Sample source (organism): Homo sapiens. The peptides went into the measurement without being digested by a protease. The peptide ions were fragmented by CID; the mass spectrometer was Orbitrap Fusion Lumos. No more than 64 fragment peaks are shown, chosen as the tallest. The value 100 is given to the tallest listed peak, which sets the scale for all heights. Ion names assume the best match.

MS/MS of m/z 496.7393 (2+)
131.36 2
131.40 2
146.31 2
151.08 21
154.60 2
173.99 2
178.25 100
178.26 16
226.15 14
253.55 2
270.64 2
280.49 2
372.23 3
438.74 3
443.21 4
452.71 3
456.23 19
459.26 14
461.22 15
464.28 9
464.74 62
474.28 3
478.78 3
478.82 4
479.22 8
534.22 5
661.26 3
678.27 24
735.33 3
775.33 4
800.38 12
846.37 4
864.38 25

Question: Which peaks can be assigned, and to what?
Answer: 372.23 [y4]; 459.26 [y5]; 735.33 [y7]; 864.38 [y8]; 534.22 [b4]; 678.27 [b6]; 775.33 [b7]; 800.38 [y8-64]; 846.37 [y8-18]; 443.21 [b8-18^2]; 464.74 [prec-64^2]

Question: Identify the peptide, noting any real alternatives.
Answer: KEM[Oxidation]ESGPKA (0.99)